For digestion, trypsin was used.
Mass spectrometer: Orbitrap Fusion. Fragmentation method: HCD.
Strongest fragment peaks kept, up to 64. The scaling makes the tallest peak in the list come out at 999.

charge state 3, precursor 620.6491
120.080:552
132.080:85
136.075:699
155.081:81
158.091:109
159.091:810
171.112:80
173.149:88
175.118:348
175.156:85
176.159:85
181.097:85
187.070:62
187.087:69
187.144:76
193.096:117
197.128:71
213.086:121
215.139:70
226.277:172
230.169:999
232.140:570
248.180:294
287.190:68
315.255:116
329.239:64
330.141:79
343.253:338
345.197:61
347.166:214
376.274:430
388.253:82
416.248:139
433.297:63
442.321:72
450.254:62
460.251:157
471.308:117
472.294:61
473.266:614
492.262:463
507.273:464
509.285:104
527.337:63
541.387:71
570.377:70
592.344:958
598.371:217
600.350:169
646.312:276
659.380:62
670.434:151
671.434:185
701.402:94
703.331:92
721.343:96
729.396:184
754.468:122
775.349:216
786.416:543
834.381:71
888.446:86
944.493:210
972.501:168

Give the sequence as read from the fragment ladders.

The precursor appears at m/z 620.6491 with charge 3+; its neutral mass is 1858.925 Da.

The y ladder begins at 19.018 (water plus a proton) and is read from the C-terminus:
y1 175.118: +156.100 = R
y2 232.140: +57.022 = G
y3 347.166: +115.026 = maybe D
y4 460.251: +113.085 = L/I
y 646.312: +186.061 = a gap that may be W, or A + D, or E + G (this step gives no order)
y 775.349: +129.037 = E
y 888.446: +113.097 = L/I
Remaining mass between the last y ion and MH+: 971.49 = an open gap

Starting from a proton (1.007), the b series reads from the N-terminus:
b1 343.253: +342.246 = L/I with the terminal +229.16
b2 471.308: +128.055 = Q
b3 600.350: +129.042 = E
b4 729.396: +129.046 = E
b5 786.416: +57.020 = G
b6 972.501: +186.085 = W

What the steps support is (tmt)-LQEEGWLE<gap 186.061>L<gap 115.026>GR; they leave the rest open. Each L may be isoleucine.

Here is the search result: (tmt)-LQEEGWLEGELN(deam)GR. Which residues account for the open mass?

Gap 186.061 -> GE (186.064)
Gap 115.026 -> N(deam) (115.027)
Peptide mass: 1858.926 Da (calculated).

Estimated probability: 99%
Identified fragments: 230.169 cleaved tag; 159.091 immonium W; 232.140 y2; 786.416 b5; 175.118 y1; 343.253 b1; 646.312 y6; 775.349 y7; 347.166 y3; 729.396 b4; 600.350 b3; 972.501 b6; 460.251 y4; 471.308 b2; 315.255 a1; 158.091 y1-NH3; 701.402 a4; 888.446 y8; 330.141 y3-NH3